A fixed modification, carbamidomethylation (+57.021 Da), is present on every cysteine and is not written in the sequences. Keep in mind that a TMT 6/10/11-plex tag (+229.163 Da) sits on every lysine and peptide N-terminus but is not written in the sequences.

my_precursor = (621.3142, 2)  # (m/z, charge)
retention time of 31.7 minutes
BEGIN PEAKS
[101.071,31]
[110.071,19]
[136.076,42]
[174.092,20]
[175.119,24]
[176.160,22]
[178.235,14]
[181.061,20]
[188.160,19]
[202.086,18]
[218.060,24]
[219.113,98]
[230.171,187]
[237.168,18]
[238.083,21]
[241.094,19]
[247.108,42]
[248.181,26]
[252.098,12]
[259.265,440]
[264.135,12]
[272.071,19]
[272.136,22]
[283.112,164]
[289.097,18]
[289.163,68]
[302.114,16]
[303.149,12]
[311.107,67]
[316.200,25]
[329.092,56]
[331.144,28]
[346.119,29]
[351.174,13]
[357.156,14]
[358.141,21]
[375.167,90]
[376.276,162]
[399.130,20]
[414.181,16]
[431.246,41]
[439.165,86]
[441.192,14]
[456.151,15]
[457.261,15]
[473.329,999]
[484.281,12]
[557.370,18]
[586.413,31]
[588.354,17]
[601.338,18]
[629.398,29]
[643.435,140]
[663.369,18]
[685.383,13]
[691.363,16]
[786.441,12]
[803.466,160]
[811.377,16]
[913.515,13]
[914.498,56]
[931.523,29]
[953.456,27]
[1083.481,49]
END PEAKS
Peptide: SNPYFDNR (90%)
Mods: only the fixed ones | Formula: C52[13C]4H81N14[15N]O17 | Bond coverage: 4 of 7 | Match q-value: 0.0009 | Neutral mass: 1240.614 Da
Peak labels:
136.076  imm Y
175.119  y1
230.171  cleaved tag
272.136  y2-NH3
289.163  y2
431.246  b2
663.369  a4
691.363  b4
811.377  y6
953.456  b6

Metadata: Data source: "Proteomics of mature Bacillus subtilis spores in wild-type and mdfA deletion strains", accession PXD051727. The material is from Bacillus subtilis PY79. The sample: strain: PY79; material: mature spores; extract: high pH reversed-phase peptide fraction; fraction: 2. The proteins were cleaved with trypsin. Instrument: Orbitrap Fusion.